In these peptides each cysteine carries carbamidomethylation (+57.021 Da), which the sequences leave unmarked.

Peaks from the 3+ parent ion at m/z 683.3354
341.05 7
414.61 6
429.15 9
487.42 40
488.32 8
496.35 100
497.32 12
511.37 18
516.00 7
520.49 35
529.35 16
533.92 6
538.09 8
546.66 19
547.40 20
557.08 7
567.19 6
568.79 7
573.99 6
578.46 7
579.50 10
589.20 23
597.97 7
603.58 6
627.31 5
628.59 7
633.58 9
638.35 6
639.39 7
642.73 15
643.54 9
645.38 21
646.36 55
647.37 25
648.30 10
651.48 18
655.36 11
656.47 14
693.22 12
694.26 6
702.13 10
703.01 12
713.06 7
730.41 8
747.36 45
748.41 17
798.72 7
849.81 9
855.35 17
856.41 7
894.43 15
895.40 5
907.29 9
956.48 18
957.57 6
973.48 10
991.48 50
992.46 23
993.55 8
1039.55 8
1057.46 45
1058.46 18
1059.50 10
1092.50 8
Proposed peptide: AKDGGSEPLTTPFTGGDLER
Estimated probability: 99%
Calculated mass: 2046.9858 Da | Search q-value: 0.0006 | Source protein: Glycerate kinase (TCDM_06036, V5AXK4) | Position in protein: 215-234 | Organism: Trypanosoma cruzi
Fragment matches:
b5 429.15
y9 2+ 496.35
b11-H2O 2+ 520.49
b11 2+ 529.35
y10 2+ 546.66
b12-H2O 2+ 568.79
y5 589.20
b7-H2O 627.31
b7 645.38
y6 646.36
y6 isotope 647.37
b13 2+ 651.48
b14 2+ or y13 2+ 702.13
y7 747.36
y7 isotope 748.41
b9 855.35
b9 isotope 856.41
y8 894.43
y8 isotope 895.40
b10 956.48
b10 isotope 957.57
y9-H2O 973.48
y9 991.48
y9 isotope 992.46
b11-H2O 1039.55
b11 1057.46
b11 isotope 1058.46
y10 1092.50

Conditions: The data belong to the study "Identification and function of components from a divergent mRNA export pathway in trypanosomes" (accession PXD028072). The origin of the sample is Trypanosoma cruzi Dm28c. Sample conditions: strain: Dm28c; treatment: pull-down bait TcSub2. Enzyme: trypsin. Instrument used: LTQ Orbitrap XL ETD. Expect fragment mass errors of up to 0.5 m/z.